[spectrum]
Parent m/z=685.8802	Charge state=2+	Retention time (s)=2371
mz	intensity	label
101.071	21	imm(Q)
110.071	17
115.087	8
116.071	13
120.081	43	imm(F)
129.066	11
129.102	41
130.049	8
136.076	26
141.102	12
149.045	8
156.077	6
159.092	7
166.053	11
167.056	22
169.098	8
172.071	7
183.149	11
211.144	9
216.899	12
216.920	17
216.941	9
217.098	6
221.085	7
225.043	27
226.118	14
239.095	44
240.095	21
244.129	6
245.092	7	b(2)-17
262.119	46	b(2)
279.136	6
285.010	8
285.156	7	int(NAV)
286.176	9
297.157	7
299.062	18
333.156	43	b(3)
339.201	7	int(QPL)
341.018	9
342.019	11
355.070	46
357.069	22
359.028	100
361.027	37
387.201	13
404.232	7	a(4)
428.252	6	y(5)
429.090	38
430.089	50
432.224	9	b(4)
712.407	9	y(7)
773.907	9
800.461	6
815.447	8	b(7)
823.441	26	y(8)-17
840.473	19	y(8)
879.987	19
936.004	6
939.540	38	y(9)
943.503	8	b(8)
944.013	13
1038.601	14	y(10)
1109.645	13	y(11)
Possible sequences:
1. FNAVVQRQPLGAA 99%
Monoisotopic mass: 1369.7466 Da; Error: -0.6 ppm; Explained intensity: 29%; Precursor neutral mass: 1369.746 Da; Order not shown by the fragments: F1-N2, P9-A13

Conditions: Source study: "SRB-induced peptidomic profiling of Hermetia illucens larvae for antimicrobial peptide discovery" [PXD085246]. The sample analysed here came from Hermetia illucens. Conditions of this sample: material: whole larvae; time: fifth-instar larvae, 24 h after challenge; treatment: untreated control; extract: 8 M urea lysate, ultrafiltration filtrate (peptides). Enzyme: none (no digestion step). Instrument: Q Exactive HF-X (fragmentation by HCD).